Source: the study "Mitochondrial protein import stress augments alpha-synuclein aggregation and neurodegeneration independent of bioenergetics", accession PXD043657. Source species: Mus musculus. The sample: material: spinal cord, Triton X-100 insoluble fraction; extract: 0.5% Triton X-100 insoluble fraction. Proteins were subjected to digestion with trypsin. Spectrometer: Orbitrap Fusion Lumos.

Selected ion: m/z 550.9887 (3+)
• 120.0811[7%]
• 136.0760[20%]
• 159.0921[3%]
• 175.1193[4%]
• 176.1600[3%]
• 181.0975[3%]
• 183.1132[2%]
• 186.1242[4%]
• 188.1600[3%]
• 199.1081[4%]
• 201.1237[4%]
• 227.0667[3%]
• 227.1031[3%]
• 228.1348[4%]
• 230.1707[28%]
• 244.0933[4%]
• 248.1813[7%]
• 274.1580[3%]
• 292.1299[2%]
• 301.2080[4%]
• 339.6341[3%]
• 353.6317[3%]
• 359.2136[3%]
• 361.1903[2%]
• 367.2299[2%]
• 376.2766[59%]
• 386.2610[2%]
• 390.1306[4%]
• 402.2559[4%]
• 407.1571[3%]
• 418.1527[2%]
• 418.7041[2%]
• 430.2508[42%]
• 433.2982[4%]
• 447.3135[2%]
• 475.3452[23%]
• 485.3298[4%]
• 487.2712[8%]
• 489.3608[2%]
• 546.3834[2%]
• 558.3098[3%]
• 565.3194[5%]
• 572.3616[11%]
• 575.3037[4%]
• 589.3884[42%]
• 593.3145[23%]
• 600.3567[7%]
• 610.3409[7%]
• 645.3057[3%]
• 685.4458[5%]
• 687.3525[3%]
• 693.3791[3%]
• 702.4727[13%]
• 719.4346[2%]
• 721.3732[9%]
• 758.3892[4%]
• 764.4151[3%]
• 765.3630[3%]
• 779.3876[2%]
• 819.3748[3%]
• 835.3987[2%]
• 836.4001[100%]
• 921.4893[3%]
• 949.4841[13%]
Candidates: {"[TMT6plex]-EYQE[Carbamidomethyl]LLNVK[TMT6plex]": "70%"}
Identified fragments:
- 136.0760: imm Y
- 228.1348: int. LN
- 230.1707: tag ion
- 292.1299: int. YQ
- 359.2136: b1
- 376.2766: y1
- 475.3452: y2
- 572.3616: y3-NH3
- 589.3884: y3
- 685.4458: y4-NH3
- 702.4727: y4
- 819.3748: b4-NH3
- 836.4001: b4
- 921.4893: a5
- 949.4841: b5